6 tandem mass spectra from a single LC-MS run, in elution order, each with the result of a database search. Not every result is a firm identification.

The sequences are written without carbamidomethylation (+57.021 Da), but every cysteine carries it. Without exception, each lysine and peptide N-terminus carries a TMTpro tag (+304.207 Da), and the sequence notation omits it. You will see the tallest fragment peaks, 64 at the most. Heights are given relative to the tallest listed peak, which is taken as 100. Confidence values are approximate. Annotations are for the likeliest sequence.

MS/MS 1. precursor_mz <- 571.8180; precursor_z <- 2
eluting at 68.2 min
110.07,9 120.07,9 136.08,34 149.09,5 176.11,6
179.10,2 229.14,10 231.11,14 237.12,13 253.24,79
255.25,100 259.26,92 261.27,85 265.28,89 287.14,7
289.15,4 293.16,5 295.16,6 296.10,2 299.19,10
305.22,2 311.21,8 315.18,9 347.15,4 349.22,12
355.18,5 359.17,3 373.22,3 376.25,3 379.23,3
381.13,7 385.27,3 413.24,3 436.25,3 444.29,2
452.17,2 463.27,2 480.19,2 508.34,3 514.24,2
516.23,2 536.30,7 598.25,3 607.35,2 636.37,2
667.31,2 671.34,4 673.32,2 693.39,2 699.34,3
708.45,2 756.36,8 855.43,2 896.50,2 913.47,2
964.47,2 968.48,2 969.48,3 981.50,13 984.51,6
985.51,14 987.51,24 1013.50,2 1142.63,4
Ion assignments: 136.08 (imm(Y)), 756.36 (b4+), 671.34 (a3+), 699.34 (b3+), 376.25 (b1+), 444.29 (y4+), 855.43 (b5+), 607.35 (y5+)
Shortlist:
* ACYGVLR (0.90)
Theoretical neutral mass: 1141.6239 Da | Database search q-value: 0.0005

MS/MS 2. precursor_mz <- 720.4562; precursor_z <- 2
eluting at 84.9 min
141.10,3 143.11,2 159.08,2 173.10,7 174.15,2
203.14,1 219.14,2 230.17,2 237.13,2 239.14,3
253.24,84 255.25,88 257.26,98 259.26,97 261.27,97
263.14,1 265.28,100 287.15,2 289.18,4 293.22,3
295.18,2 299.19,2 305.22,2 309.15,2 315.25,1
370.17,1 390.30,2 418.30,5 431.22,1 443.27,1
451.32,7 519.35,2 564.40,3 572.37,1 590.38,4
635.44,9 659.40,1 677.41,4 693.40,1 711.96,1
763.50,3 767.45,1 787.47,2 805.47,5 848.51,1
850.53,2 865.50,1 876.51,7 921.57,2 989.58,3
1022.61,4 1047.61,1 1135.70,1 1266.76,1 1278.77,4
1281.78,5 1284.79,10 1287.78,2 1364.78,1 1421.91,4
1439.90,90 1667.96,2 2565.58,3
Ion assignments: 1439.90 (p+), 635.44 (y3+), 876.51 (b6+), 451.32 (y1+), 418.30 (b1+), 805.47 (b5+), 677.41 (b4+), 590.38 (b3+), 1022.61 (y7+), 763.50 (y4+), 989.58 (b7+), 564.40 (y2+), 305.22 (intact tag), 519.35 (b2+), 390.30 (a1+), 921.57 (y6+), 850.53 (y5+), 659.40 (b4-H2O+), 572.37 (b3-H2O+), 848.51 (a6+)
Shortlist:
* ITASQALK (0.90)
Theoretical neutral mass: 1438.9005 Da | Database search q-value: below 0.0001

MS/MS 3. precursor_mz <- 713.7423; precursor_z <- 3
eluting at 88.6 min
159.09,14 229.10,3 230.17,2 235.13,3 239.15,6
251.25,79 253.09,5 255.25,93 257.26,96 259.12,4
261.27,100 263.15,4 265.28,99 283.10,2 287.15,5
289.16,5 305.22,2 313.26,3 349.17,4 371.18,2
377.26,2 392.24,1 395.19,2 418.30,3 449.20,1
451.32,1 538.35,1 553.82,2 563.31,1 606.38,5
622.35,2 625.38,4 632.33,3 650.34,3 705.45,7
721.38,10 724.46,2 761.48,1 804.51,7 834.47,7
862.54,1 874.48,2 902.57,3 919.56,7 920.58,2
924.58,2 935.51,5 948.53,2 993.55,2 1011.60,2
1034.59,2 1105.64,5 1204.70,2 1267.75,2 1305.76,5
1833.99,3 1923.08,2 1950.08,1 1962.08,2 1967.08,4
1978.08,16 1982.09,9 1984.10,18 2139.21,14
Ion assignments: 159.09 (imm(W)), 2139.21 (p+), 721.38 (b5+), 834.47 (b6+), 919.56 (y6+), 1105.64 (y7+), 1305.76 (y9+), 935.51 (b7+), 650.34 (b4+), 632.33 (b4-H2O+), 1034.59 (b8+), 1204.70 (y8+), 622.35 (a4+), 874.48 (y14++), 563.31 (b3+), 862.54 (y5+), 392.24 (b1+), 761.48 (y4+)
Shortlist:
* SNGSALTVWGTGKPR (0.90)
Theoretical neutral mass: 2138.2093 Da | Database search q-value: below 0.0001

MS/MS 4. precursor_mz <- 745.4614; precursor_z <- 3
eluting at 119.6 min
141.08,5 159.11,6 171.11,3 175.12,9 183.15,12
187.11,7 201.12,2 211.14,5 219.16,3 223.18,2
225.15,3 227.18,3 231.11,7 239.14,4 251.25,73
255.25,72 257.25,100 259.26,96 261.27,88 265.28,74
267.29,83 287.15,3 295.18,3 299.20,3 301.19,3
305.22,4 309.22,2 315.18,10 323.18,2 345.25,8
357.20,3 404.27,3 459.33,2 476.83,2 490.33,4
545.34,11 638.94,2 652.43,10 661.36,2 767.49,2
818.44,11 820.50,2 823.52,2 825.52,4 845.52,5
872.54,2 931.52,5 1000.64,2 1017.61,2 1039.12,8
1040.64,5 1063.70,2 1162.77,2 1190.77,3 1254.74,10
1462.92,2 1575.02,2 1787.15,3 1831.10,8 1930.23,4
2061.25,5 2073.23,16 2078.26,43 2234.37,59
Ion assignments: 2234.37 (p+), 545.34 (y5+), 818.44 (y8+), 1254.74 (y12+), 652.43 (b7++), 175.12 (y1+), 1831.10 (y15+), 845.52 (b11++), 931.52 (y9+), 305.22 (intact tag), 1190.77 (b6+), 404.27 (b1+), 1575.02 (b10+), 1162.77 (a6+), 872.54 (y14++)
Shortlist:
* VSGKPLLIGTDVSLAR (0.90)
Theoretical neutral mass: 2233.3655 Da | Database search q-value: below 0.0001

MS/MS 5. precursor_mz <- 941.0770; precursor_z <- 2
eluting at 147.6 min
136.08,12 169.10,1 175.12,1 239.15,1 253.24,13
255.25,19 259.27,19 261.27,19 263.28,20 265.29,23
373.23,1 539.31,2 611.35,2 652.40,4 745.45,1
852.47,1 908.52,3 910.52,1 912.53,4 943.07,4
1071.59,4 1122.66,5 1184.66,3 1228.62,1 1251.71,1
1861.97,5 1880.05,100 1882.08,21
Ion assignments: 611.35 (y2+)
Shortlist:
* LININVLSVCK (0.60)
* something unlisted (0.40)

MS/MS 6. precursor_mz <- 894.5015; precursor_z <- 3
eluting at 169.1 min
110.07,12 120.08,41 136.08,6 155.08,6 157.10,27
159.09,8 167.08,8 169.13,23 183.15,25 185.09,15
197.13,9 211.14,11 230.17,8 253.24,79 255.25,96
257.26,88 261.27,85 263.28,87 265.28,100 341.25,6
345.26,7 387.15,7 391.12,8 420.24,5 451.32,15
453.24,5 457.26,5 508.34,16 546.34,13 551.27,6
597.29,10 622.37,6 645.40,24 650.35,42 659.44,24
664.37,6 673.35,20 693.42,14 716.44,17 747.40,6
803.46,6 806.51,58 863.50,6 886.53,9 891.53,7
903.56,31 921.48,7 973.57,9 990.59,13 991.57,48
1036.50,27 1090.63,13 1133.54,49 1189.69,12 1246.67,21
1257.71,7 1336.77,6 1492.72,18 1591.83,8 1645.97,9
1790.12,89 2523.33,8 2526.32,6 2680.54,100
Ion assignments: 1133.54 (b8+), 991.57 (y7+), 650.35 (b3+), 120.08 (imm(F)), 1036.50 (b7+), 645.40 (y3+), 716.44 (y4+), 508.34 (y2+), 451.32 (y1+), 1090.63 (y8+), 1189.69 (y9+), 110.07 (imm(H)), 1645.97 (y13+), 1591.83 (b12+), 551.27 (b2+), 747.40 (b4+), 863.50 (y5+), 1336.77 (y10+), 420.24 (b1+)
Shortlist:
* DMVPSSDPIVFVVGAFAHGK (0.90)
Theoretical neutral mass: 2680.4544 Da | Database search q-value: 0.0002
Probable second peptide in the scan: IQIFPVDSAIDAISPLNQK (3+), giving 659.44 (b3+), 693.42 (y3+), 806.51 (b4+), 903.56 (b5+), 990.59 (y6+)

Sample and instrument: Species: Cricetulus griseus. The sample: run type: fraction series; strain: CHO-K1 GS; material: cells; extract: tryptic peptides, high pH reversed-phase fraction; fraction: fraction 4. Peptides were generated by digestion with trypsin. Measurements were performed with timsTOF Pro as the instrument.